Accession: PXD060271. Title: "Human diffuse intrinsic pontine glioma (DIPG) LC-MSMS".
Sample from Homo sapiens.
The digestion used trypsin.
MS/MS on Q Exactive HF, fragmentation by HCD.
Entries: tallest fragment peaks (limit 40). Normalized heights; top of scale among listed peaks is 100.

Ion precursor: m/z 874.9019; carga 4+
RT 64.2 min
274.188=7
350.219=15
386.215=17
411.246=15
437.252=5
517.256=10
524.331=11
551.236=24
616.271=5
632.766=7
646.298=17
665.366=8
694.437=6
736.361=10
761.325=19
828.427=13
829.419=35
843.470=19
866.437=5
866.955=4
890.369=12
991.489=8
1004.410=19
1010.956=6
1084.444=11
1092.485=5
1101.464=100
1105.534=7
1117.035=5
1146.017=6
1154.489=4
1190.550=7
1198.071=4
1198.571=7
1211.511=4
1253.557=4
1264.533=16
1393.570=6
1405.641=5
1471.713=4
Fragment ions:
274.188 y(2)
411.246 y(3)
524.331 y(4)
694.437 y(6)
1146.017 y(19)^2
1253.557 y(21)^2
350.219 b(3)
437.252 b(4)
665.366 b(6)
828.427 b(7)
991.489 b(8)
1105.534 b(9)
646.298 b(11)-18^2
1084.444 b(18)-18^2
1393.570 b(23)-17^2
Matches: {"IVHSLDYYNTCEYPNEDEM[+15.9949]PNRCGIIHVR": 0.85}
Elemental formula: C150H226N42O49S3; Calculated mass: 3495.5646 Da; Precursor error: +4.0 ppm